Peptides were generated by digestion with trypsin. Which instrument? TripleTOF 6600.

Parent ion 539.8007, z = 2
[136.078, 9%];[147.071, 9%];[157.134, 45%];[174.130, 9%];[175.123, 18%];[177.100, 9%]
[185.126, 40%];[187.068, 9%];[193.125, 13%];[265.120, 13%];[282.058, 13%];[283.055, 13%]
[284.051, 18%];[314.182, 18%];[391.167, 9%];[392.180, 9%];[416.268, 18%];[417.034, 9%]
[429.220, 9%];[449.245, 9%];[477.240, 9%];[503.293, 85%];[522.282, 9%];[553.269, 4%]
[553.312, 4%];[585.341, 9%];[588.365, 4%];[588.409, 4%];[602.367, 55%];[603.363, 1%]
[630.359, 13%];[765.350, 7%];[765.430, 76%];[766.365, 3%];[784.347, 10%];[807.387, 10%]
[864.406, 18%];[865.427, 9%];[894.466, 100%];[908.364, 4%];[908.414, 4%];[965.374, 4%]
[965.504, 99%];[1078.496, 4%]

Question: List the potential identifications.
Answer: IAEYVSQLR
Reliability: near certain

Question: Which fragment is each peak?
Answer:
- y7, 894.466
- y8, 965.504
- y4, 503.293
- y6, 765.430
- y5, 602.367
- a2, 157.134
- b2, 185.126
- y3, 416.268
- Y immonium, 136.078
- internal EYV, 392.180
- b4, 477.240
- y5-NH3, 585.341

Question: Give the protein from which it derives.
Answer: Ferritin (FER3, A0A1S2XQQ3), residues 228 to 236.

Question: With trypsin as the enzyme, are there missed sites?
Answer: None present.